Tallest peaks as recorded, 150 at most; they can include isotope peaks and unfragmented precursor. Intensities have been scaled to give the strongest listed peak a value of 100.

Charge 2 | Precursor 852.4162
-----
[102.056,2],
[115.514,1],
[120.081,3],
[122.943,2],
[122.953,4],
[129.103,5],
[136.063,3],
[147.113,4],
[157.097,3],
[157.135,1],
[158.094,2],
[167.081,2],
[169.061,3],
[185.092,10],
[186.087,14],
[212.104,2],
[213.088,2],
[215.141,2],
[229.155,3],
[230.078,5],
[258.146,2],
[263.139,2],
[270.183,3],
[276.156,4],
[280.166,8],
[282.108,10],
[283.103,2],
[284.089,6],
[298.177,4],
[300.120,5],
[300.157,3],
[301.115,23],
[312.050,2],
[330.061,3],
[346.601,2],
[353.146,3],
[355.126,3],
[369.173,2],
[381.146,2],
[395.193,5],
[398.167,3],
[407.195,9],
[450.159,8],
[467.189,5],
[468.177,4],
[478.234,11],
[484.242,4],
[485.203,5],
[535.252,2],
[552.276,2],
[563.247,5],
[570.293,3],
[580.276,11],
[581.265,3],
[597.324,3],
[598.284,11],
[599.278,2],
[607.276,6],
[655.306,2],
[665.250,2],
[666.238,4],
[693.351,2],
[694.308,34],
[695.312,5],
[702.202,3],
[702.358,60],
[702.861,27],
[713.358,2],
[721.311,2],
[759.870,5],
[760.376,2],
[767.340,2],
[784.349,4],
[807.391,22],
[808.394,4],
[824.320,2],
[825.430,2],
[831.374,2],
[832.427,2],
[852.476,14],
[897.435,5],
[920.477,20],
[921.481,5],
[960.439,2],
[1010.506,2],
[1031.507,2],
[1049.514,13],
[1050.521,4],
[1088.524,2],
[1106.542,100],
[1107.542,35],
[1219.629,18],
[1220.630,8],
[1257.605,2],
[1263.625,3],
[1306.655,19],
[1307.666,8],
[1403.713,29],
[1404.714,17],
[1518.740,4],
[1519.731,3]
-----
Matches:
1. ANDPSIGELISEAMEK (confident, 99%)
Elemental formula: C71H118N18O28S | Monoisotopic mass: 1702.8084 Da | Precursor mass error: +5.6 ppm | Share of listed intensity explained: 85% | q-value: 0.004 | Residues the ladder does not order: A1-N2
What each peak is: 147.113 y_1 +K, 276.156 y_2 +E, 407.195 y_3 +M, 478.234 y_4 +A, 607.276 y_5 +E, 694.308 y_6 +S, 807.391 y_7 +I, 920.477 y_8 +L, 1049.514 y_9 +E, 1106.542 y_10 +G, 1219.629 y_11 +I, 1306.655 y_12 +S, 1403.713 y_13 +P, 702.358 y_13++, 1518.740 y_14 +D, 759.870 y_14++, 186.087 b_2 +AN, 301.115 b_3 +D, 398.167 b_4 +P, 485.203 b_5 +S, 598.284 b_6 +I, 655.306 b_7 +G, 784.349 b_8 +E, 897.435 b_9 +L, 129.103 y_1-H2O, 258.146 y_2-H2O, 1031.507 y_9-H2O, 1088.524 y_10-H2O, 693.351 y_13-H2O++, 169.061 b_2-NH3, 283.103 b_3-H2O, 284.089 b_3-NH3, 467.189 b_5-H2O, 468.177 b_5-NH3, 580.276 b_6-H2O, 158.094 a_2, 570.293 a_6, 157.097 int(PS-CO), 167.081 int(PS-H2O), 185.092 int(PS), 213.088 int(DP), 230.078 int(ND), 280.166 int(PSI-H2O), 282.108 int(DPS-H2O), 298.177 int(PSI), 300.120 int(DPS), 300.157 int(IGE), 484.242 int(PSIGE), 597.324 int(PSIGEL), 102.056 imm E, 695.312 y_6 iso1, 702.861 y_13++ iso1, 760.376 y_14++ iso1, 808.394 y_7 iso1, 921.481 y_8 iso1, 1050.521 y_9 iso1, 1107.542 y_10 iso1, 1220.630 y_11 iso1, 1307.666 y_12 iso1, 1404.714 y_13 iso1, 1519.731 y_14 iso1

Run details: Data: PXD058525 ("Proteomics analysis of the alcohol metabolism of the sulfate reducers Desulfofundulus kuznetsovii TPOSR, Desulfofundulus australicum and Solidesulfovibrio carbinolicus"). Sample details: organism: Desulfofundulus kuznetsovii; strain: TPOSR; material: cells; genotype: wild type; treatment: electron donor: lactate (control); dose: 20 mM; time: mid-exponential phase; setting: 55 °C. Digested with trypsin. MS/MS on Orbitrap Exploris 480, fragmentation by HCD.